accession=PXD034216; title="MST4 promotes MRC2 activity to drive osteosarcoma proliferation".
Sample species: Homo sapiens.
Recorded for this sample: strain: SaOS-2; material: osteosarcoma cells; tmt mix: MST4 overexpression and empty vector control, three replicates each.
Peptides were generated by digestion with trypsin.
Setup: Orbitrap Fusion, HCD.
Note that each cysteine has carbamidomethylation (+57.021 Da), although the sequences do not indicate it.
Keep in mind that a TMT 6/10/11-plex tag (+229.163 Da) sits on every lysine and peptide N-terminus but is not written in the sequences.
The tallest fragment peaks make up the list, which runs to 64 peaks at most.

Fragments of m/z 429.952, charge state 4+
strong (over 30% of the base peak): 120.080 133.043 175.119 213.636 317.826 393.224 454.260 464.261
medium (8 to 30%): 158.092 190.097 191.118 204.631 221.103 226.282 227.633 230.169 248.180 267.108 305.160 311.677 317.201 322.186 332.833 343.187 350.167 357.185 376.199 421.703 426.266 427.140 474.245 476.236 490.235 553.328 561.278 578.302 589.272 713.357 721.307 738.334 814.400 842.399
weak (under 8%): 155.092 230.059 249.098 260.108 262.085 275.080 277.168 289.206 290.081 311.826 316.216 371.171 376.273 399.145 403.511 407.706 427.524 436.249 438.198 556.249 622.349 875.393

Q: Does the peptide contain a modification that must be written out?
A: Modifications to report: none.

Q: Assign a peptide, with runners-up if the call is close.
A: SHVCEHCNAAFR - 99%

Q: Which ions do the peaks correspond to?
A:
m/z 454.260: b2
m/z 133.043: immonium C(cam)
m/z 175.119: y1
m/z 393.224: y3
m/z 464.261: y4
m/z 120.080: immonium F
m/z 578.302: y5
m/z 842.399: b5
m/z 553.328: b3
m/z 317.201: b1
m/z 322.186: y2
m/z 738.334: y6
m/z 227.633: b2²⁺
m/z 426.266: a2
m/z 305.160: y2-NH3
m/z 230.169: intact tag
m/z 490.235: b6²⁺
m/z 357.185: b4²⁺
m/z 376.199: y3-NH3
m/z 158.092: y1-NH3
m/z 713.357: b4
m/z 421.703: b5²⁺
m/z 814.400: a5
m/z 721.307: y6-NH3
m/z 561.278: y5-NH3
m/z 427.140: CEH internal
m/z 267.108: EH internal
m/z 262.085: CE-CO internal
m/z 436.249: b2-H2O
m/z 249.098: EH-H2O internal
m/z 289.206: a1
m/z 260.108: VC internal
m/z 875.393: y7
m/z 277.168: b3²⁺
m/z 275.080: CN internal
m/z 290.081: CE internal
m/z 438.198: y7²⁺

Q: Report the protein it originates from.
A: Zinc finger protein 148 (ZNF148, Q9UQR1), residues 170 to 181.

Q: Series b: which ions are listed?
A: b1, b2, b3, b4, b5 and b6.

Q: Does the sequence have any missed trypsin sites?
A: The peptide contains none.

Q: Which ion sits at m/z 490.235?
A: The signal at m/z 490.235 is annotated b6²⁺: the first 6 residues (SHVCEH), charge 2+.